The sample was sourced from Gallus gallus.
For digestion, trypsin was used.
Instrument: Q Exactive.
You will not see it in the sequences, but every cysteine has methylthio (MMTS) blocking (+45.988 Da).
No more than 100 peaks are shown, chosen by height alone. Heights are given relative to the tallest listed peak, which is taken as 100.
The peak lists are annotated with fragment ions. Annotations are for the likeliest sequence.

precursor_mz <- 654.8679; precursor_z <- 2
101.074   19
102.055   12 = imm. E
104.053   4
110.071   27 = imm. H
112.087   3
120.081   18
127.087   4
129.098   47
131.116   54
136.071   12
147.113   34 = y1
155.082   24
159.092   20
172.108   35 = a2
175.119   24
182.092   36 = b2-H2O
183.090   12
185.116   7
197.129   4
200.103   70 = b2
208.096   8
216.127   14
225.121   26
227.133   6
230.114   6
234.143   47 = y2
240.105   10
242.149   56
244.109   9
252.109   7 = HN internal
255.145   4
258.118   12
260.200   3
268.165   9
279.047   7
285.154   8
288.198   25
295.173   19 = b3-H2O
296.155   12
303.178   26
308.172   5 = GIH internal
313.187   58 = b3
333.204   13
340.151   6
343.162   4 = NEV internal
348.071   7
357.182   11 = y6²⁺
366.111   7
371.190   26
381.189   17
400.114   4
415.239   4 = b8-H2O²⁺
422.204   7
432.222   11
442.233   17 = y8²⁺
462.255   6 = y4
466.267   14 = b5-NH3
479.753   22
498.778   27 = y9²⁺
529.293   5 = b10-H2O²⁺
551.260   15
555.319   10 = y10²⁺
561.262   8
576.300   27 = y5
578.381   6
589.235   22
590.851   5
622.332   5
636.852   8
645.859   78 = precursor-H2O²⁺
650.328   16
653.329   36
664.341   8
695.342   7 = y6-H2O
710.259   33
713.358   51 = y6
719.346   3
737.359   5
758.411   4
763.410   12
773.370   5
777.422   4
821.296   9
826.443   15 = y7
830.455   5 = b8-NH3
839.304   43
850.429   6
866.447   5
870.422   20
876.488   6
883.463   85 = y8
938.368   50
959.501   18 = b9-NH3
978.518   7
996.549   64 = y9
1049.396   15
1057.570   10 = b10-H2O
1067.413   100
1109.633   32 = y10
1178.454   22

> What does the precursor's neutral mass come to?
By the relation M = (m/z − 1.00728) × 2, M is 1307.721 Da.

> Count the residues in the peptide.
12 residues.

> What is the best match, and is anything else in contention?
QAILGIHNEVSK [99%]
Likely also present: LQEVECEEQR [z=2] - 175.119 (y1) | 242.149 (b2) | 303.178 (y2) | 371.190 (b3) | 432.222 (y3) | 561.262 (y4) | 710.259 (y5) | 839.304 (y6) | 938.368 (y7) | 1067.413 (y8)